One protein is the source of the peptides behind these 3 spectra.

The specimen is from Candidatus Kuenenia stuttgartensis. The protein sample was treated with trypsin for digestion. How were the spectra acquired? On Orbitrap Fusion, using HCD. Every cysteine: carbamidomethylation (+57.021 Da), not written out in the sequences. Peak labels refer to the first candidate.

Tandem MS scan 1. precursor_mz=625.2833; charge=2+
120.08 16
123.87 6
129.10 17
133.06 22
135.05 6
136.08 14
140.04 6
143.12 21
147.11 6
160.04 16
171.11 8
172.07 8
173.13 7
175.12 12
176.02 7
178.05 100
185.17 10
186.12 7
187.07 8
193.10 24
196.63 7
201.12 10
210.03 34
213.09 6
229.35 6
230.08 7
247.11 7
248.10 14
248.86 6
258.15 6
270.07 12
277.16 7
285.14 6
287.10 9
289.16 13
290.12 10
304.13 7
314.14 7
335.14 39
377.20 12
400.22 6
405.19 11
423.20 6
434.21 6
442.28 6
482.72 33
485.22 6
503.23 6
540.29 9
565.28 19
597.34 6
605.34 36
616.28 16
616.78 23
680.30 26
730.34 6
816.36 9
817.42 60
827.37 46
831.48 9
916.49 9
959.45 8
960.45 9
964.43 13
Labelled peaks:
y1 +R: 175.12
y2 +N: 289.16
y4 +FE: 565.28
y5 +D: 680.30
y6 +F: 827.37
y7 +H: 964.43
y7^2+: 482.72
b2 +EG: 187.07
b4 +VH: 423.20
b4-H2O: 405.19
a3: 258.15
parent-H2O^2+: 616.28
imm(F): 120.08
parent-H2O^2+ iso1: 616.78
Call: EGVHFDFENR - secure, 99%

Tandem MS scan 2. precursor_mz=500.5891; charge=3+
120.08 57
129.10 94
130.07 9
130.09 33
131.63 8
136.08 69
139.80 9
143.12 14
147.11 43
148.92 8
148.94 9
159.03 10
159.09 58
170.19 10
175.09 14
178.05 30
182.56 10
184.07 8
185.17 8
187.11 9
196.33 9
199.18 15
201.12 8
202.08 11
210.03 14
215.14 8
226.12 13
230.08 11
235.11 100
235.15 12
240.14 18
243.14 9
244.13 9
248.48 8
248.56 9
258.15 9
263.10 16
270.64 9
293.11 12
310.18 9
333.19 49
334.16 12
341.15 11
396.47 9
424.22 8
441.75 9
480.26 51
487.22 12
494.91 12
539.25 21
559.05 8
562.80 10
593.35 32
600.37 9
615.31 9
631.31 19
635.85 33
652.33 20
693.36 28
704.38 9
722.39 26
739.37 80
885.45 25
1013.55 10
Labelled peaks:
y1 +K: 147.11
y2 +W: 333.19
y3 +F: 480.26
y4 +I: 593.35
y5 +E: 722.39
y6 +Y: 885.45
y7 +K: 1013.55
y9^2+ +KE: 635.85
y10^2+ +D: 693.36
b2 +ND: 230.08
b4 +KE: 487.22
b5 +K: 615.31
y1-H2O: 129.10
y1-NH3: 130.09
y5-H2O: 704.38
y8-H2O^2+: 562.80
b3-NH3: 341.15
b4-H2O^2+: 235.11
a2: 202.08
parent-NH3^3+: 494.91
internal-EI-CO: 215.14
internal-KE-H2O: 240.14
internal-EI: 243.14
internal-DK: 244.13
internal-KE: 258.15
internal-YE: 293.11
internal-FW: 334.16
imm(F): 120.08
imm(Y): 136.08
imm(W): 159.09
Call: NDKEKYEIFWK - secure, 99%

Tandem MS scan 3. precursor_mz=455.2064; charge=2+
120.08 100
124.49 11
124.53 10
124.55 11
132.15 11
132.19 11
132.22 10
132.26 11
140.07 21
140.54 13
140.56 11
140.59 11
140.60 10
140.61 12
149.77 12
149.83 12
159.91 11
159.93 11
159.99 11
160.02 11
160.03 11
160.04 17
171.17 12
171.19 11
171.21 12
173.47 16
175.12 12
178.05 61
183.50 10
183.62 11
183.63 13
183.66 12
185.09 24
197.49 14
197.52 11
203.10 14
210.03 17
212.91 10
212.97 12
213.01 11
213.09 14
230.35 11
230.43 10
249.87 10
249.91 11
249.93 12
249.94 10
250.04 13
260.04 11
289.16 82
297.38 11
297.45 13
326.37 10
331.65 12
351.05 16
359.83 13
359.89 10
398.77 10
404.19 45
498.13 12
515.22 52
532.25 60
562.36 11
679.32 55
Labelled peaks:
y1 +R: 175.12
y2 +N: 289.16
y3 +D: 404.19
y4 +Q: 532.25
y5 +F: 679.32
y4-NH3: 515.22
y5-NH3^2+: 331.65
b2-H2O: 213.09
a2: 203.10
imm(F): 120.08
Call: ETFQDNR - secure, 99%

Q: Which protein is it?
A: Chaperone protein HtpG (HtpG, Q1PZN3, Kuenenia stuttgartiensis).

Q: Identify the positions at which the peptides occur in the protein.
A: ETFQDNR (328-334), NDKEKYEIFWK (357-367), EGVHFDFENR (375-384).

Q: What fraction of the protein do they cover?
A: 28 of its 636 residues (4%).